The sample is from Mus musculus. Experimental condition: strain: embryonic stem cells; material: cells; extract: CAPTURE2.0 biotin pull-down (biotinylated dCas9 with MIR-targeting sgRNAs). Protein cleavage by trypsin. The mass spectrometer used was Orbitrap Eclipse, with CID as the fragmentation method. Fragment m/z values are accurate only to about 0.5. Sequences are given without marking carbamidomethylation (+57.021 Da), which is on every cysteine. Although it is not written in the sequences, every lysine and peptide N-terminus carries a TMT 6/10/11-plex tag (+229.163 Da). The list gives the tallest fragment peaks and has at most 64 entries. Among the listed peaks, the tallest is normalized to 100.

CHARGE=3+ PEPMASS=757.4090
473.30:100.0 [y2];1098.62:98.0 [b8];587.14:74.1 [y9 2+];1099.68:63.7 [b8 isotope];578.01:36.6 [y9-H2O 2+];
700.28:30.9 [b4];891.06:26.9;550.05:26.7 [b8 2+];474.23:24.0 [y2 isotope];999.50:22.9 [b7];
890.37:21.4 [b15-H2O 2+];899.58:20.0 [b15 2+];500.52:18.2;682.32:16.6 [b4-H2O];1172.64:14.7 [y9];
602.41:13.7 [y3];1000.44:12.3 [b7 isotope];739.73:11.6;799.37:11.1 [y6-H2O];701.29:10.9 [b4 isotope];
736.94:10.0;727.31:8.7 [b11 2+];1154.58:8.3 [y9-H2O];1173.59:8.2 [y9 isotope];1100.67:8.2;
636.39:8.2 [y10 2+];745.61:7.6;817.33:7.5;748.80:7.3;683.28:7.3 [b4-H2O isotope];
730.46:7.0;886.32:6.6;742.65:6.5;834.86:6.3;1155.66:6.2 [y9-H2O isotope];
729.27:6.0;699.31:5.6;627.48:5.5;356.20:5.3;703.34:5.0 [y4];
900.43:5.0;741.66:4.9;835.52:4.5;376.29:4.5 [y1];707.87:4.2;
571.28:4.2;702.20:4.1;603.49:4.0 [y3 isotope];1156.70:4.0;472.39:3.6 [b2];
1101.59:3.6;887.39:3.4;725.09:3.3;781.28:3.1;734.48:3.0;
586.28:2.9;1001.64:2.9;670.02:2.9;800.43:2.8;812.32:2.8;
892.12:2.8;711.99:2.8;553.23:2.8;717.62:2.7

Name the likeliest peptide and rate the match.
ELIDEGIVPEEGGTEPK [firm, 99%]

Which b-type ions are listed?
b2, b4, b7, b8, b11 and b15.

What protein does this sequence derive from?
Zinc finger C3HC-type protein 1 (Zc3hc1, Q80YV2), residues 34 to 50.